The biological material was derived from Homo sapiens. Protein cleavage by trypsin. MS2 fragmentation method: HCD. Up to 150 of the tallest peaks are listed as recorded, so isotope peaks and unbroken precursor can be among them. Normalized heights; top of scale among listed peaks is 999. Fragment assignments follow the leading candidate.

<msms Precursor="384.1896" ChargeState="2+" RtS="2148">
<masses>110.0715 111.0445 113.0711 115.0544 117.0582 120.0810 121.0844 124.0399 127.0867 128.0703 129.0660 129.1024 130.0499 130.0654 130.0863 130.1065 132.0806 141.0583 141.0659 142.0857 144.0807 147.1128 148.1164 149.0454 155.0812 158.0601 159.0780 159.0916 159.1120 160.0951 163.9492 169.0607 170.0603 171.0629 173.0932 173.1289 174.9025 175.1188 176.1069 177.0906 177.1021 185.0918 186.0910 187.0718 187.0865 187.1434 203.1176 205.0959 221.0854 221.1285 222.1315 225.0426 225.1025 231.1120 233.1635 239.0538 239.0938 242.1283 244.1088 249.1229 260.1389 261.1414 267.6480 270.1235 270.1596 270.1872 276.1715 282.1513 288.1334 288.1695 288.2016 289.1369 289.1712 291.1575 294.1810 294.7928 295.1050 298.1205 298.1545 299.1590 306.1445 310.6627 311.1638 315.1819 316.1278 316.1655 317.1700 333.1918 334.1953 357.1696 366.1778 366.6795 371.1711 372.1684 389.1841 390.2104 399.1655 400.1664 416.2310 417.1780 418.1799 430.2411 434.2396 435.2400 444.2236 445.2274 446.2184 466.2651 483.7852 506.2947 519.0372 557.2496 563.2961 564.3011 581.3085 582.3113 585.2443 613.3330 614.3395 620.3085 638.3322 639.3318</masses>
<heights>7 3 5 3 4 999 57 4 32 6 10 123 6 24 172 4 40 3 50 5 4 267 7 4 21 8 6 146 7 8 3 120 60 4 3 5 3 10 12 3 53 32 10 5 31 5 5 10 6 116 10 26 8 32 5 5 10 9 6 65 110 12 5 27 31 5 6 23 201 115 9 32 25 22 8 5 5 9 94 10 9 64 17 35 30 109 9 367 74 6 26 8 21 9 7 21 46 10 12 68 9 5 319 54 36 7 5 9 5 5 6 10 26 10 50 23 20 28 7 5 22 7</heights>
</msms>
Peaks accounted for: 120.0810 -> immonium F, 121.0844 -> immonium F+i, 129.1024 -> y1-18, 130.0863 -> y1-17, 147.1128 -> y1, 148.1164 -> y1+i, 159.0780 -> a2, 159.0916 -> immonium W, 160.0951 -> immonium W+i, 169.0607 -> b2-18, 177.1021 -> internal GF-28, 187.0718 -> b2, 205.0959 -> internal GF, 221.1285 -> internal FT-28, 222.1315 -> internal FT-28+i, 231.1120 -> internal FT-18, 249.1229 -> internal FT, 260.1389 -> internal TW-28, 261.1414 -> internal TW-28+i, 270.1235 -> internal TW-18, 282.1513 -> y4-18^2, 288.1334 -> internal TW, 289.1369 -> internal TW+i, 291.1575 -> y4^2, 306.1445 -> a3, 310.6627 -> y5-18^2, 311.1638 -> y5-18^2+i, 315.1819 -> y2-18, 316.1278 -> b3-18, 316.1655 -> y2-17, 317.1700 -> y2-17+i, 333.1918 -> y2, 334.1953 -> y2+i, 416.2310 -> y3-18, 417.1780 -> b4-18, 418.1799 -> b4-18+i, 434.2396 -> y3, 435.2400 -> y3+i, 563.2961 -> y4-18, 564.3011 -> y4-18+i, 581.3085 -> y4, 582.3113 -> y4+i, 638.3322 -> y5, 639.3318 -> y5+i
Assignment: EGFTWK
Reliability: 99%
Intensity explained: 78%
Backbone bonds with an ion: 5 of 5
Source protein: Lethal(2) giant larvae protein homolog 1 (LLGL1, Q15334)
Position in protein: 564-569